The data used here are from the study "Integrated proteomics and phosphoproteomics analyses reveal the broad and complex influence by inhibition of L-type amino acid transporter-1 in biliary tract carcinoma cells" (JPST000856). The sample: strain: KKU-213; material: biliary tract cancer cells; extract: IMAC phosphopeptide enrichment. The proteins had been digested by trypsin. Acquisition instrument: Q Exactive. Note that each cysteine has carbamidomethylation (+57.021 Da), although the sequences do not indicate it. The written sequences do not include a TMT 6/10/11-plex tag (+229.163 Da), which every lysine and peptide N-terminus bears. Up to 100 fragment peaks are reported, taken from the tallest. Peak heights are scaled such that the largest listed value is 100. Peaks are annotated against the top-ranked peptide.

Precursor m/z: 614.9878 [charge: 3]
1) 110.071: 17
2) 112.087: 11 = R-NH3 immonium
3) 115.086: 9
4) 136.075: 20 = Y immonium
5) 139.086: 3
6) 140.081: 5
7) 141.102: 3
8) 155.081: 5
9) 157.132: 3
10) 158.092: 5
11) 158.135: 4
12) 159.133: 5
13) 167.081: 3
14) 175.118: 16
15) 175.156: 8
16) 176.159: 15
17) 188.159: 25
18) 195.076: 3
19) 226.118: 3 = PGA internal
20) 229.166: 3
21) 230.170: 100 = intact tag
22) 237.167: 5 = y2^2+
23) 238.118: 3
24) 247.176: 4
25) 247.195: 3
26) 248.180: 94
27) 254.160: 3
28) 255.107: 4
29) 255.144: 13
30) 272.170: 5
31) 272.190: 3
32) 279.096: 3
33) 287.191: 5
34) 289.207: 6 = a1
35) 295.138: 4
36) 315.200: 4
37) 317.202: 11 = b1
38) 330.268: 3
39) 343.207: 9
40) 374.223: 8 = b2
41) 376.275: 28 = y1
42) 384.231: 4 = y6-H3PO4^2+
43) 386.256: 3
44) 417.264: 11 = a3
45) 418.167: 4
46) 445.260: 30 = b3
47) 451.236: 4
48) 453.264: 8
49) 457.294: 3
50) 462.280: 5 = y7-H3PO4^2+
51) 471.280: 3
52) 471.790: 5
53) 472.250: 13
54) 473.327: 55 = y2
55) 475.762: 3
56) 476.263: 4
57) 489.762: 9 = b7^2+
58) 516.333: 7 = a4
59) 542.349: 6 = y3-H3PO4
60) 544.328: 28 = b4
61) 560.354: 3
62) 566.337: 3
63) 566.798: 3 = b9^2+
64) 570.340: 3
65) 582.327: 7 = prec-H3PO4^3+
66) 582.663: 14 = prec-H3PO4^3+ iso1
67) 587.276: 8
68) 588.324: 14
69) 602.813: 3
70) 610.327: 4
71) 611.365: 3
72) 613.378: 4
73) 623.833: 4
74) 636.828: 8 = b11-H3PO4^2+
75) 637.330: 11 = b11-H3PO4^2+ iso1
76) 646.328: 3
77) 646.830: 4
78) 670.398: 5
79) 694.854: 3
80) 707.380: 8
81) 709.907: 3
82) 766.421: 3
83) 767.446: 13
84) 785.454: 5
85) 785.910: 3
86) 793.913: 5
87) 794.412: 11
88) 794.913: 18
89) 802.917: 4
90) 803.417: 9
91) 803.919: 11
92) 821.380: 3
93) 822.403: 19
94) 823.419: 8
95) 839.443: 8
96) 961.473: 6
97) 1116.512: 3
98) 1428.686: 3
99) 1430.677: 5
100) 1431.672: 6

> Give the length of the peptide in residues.
The peptide is 13 residues long.

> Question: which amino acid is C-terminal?
Lysine (K)

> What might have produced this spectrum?
SGAVYDRPGAS(ph)PK (confidence 0.99)

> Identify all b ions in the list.
b1, b2, b3, b4, b7 and b9.